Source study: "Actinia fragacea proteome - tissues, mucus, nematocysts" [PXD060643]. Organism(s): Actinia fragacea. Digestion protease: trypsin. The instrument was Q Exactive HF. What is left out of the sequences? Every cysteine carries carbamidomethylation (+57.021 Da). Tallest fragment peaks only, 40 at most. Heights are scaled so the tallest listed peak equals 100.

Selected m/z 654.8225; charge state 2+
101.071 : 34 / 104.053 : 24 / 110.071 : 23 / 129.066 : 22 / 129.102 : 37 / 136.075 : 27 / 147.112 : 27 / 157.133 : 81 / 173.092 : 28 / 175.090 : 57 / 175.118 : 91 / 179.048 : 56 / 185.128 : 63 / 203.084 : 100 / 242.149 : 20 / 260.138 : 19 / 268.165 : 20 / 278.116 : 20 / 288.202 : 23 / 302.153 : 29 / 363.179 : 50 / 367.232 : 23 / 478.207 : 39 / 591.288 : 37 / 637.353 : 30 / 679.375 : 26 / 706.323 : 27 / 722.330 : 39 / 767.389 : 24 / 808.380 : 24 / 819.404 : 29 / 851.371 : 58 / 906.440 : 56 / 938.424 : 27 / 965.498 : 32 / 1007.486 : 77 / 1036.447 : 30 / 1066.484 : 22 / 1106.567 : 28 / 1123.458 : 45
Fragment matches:
| m/z | ion |
|---|---|
| 104.053 | imm(M) |
| 129.102 | y1-H2O |
| 147.112 | y1 |
| 175.090 | a2 |
| 203.084 | b2 |
| 302.153 | b3 |
| 706.323 | y6 |
| 906.440 | y8 |
| 1007.486 | y9 |
Suggested sequence: MAVTSLTDEDVK
P(correct): 99%
Mods: none
Elemental formula: C54H93N13O22S
Theoretical neutral mass: 1307.6279 Da
Precursor mass error: +2.0 ppm
Matched intensity: 28%
Cleavages seen: 5 of 11
Source protein: DNA replication licensing factor MCM2 (LOC116307557, A0A6P8J2B7)
Residues: 433-444
Order not fixed by the main ion series: M1-A2, S5-L6, T7-V11